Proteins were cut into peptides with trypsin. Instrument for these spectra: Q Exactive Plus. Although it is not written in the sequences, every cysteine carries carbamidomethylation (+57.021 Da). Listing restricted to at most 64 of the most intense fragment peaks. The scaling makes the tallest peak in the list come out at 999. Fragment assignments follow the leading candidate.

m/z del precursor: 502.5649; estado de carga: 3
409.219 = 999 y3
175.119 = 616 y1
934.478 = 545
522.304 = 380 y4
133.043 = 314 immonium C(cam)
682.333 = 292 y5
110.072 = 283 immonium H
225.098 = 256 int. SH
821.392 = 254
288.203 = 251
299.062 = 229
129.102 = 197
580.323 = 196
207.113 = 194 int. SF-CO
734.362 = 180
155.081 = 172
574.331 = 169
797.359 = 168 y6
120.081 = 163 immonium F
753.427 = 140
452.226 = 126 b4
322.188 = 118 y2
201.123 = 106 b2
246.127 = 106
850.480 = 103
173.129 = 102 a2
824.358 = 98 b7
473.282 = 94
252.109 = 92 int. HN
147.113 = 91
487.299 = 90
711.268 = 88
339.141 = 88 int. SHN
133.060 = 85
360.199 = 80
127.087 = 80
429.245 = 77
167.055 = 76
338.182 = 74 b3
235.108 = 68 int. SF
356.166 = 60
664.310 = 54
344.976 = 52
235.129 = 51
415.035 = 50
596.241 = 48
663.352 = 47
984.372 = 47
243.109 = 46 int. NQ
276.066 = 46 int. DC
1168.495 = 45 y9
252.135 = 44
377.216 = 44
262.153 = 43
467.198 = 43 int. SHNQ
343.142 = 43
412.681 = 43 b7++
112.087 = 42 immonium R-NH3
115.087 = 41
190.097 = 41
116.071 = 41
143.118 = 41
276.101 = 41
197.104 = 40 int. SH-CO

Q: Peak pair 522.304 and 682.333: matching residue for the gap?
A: The match is cysteine (C) with carbamidomethylation: gap 160.029, residue mass 160.031.

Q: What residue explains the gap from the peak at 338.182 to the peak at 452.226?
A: gap=114.044; residue=asparagine (N); residue mass=114.043

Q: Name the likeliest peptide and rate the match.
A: ISHNQEDCISFR - almost certain, 99%

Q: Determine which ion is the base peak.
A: mz=409.219; ion=y3; description=the last 3 residues (SFR), charge 1+

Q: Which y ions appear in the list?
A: y1, y2, y3, y4, y5, y6 and y9.

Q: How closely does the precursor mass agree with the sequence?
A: Against the calculated m/z of 502.5649, the error is 0.0 ppm.